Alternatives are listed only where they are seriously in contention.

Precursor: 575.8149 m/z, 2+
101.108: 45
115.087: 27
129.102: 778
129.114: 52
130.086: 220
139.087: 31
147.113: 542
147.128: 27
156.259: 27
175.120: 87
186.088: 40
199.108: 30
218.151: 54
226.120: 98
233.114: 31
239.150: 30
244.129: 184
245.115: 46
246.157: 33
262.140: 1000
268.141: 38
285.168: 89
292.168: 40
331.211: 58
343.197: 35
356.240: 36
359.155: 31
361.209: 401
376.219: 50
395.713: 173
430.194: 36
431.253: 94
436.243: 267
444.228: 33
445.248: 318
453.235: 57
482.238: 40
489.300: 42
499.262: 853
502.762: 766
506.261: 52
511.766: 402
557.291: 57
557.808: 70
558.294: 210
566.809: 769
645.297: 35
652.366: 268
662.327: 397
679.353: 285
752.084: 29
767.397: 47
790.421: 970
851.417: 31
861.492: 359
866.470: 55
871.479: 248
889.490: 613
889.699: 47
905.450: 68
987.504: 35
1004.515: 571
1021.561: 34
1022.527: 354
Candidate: AGRVDYKVDK 99%
PTMs: none
Mass error: +0.9 ppm
Intensity explained: 80%
Backbone bonds with an ion: 7 of 9
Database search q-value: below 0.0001
Source protein: Large ribosomal subunit protein uL1 (rplA, B2UQY5)
Position in protein: 159-168
Organism: Akkermansia muciniphila
Order taken from the database: A1-R3
Peak labels: 262.140 -> y2, 790.421 -> b7, 499.262 -> b5, 129.102 -> y1-H2O, 566.809 -> precursor-H2O^2, 502.762 -> b9^2, 889.490 -> b8, 1004.515 -> b9, 147.113 -> y1, 361.209 -> y3, 662.327 -> b6, 861.492 -> a8, 445.248 -> b8^2, 652.366 -> y5, 436.243 -> b8-H2O^2, 871.479 -> b8-H2O, 130.086 -> y1-NH3, 244.129 -> y2-H2O, 395.713 -> b7^2, 285.168 -> b3, 866.470 -> y7, 129.114 -> Imm-R, 506.261 -> VDYK internal, 767.397 -> y6, 245.115 -> y2-NH3, 101.108 -> Imm-K, 489.300 -> y4, 482.238 -> b5-NH3, 268.141 -> b3-NH3, 343.197 -> y3-H2O, 645.297 -> b6-NH3

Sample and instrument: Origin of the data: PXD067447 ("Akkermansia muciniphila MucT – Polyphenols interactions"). Taxonomy: Akkermansia muciniphila ATCC BAA-835. Conditions of this sample: strain: MucT (ATCC BAA-835); material: cells; medium: basal medium; treatment: vehicle control; time: 12 h. Enzyme used for proteolysis: trypsin. Fragment spectra were generated by HCD and measured on Orbitrap Exploris 480.